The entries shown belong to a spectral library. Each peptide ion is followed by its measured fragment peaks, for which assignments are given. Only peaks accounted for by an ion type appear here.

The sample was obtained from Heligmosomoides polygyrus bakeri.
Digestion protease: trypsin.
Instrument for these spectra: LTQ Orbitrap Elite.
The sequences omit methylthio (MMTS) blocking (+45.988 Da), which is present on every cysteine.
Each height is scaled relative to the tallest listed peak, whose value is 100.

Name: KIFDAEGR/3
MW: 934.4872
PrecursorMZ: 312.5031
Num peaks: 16
102.054 20 Imm-E
120.080 60 Imm-F
158.091 13 y1-NH3
175.118 15 y1
187.071 2 int. DA
201.085 2 int. AE
215.114 11 y2-NH3
232.140 100 y2
242.186 10 b2
334.139 3 int. FDA
343.172 49 y3-H2O
361.188 71 y3
414.209 5 y4-H2O
432.220 14 y4
504.282 39 b4
575.320 7 b5
Estimated probability: 99%

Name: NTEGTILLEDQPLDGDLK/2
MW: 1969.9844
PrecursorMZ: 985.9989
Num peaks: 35
102.054 6 Imm-E
147.112 9 y1
188.103 10 a2
198.088 10 b2-H2O
216.098 34 b2
260.197 11 y2
288.118 7 int. TEG
327.131 13 b3-H2O
345.141 10 b3
402.163 9 b4
432.245 22 y4
469.306 10 int. ILLE
485.199 44 b5-H2O
503.210 22 b5
547.274 14 y5
588.299 8 a6
598.282 43 b6-H2O
616.292 16 b6
711.363 25 b7-H2O
729.381 11 b7
739.396 5 y7-H2O
757.411 65 y7
824.447 11 b8-H2O
842.467 6 b8
868.443 14 y8-NH3
885.471 20 y8
976.987 10 precursor-H2O²⁺
1000.499 35 y9
1111.524 10 y10-H2O
1129.538 75 y10
1242.622 88 y11
1355.706 100 y12
1468.787 29 y13
1569.837 8 y14
1626.862 17 y15
Estimated probability: 99%

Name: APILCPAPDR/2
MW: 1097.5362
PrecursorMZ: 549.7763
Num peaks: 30
141.102 31 a2
169.097 56 b2
175.117 16 y1
183.149 29 int. PI-CO
211.144 25 int. PI
254.185 4 a3
264.172 5 b3-H2O
278.148 5 y5²⁺
282.181 41 b3
318.094 3 int. CPA
324.229 16 int. PIL
352.646 2 y6²⁺
360.142 2 int. LCP
367.271 12 a4
370.173 7 y3-NH3
387.200 6 y3
395.266 20 b4
431.179 4 int. LCPA
458.237 4 y4
473.226 5 int. PILC
514.258 20 y9²⁺
516.269 3 a5
538.264 3 y5-NH3
544.264 6 b5
555.289 100 y5
687.263 2 y6-NH3
704.286 82 y6
817.370 83 y7
930.455 34 y8
1027.509 3 y9
Estimated probability: 99%

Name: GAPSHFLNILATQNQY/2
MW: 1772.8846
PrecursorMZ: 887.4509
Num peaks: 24
120.080 17 Imm-F
136.075 15 Imm-Y
310.140 28 y2
407.156 33 y3-NH3
424.183 37 y3
597.284 30 b6
636.264 14 y5-NH3
653.288 19 y5
707.303 16 y6-NH3
710.367 35 b7
724.365 18 b14-NH3²⁺
732.885 24 b14²⁺
796.911 27 b15²⁺
824.405 38 b8
878.930 17 precursor-NH3²⁺
909.500 15 a9
937.489 100 b9
1050.572 99 b10
1121.610 96 b11
1204.652 21 b12-H2O
1222.660 37 b12
1332.707 18 b13-H2O
1350.718 28 b13
1464.760 17 b14
Estimated probability: 99%

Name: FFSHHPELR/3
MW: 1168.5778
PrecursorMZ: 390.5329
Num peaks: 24
110.070 24 Imm-H
120.080 100 Imm-F
175.119 4 y1
225.098 17 int. SH
257.650 13 y4²⁺
267.149 19 a2
288.203 12 y2
295.146 2 b2
326.181 15 y5²⁺
341.510 3 y8³⁺
344.145 6 int. SHH-H2O
354.156 4 int. FSH-H2O
362.157 8 int. SHH
372.167 7 int. FSH
394.712 15 y6²⁺
429.221 2 y7-H2O²⁺
438.228 27 y7²⁺
497.270 2 y4-NH3
502.757 5 y8-H2O²⁺
509.224 4 int. FSHH
511.762 30 y8²⁺
514.298 46 y4
651.357 25 y5
788.416 2 y6
Estimated probability: 99%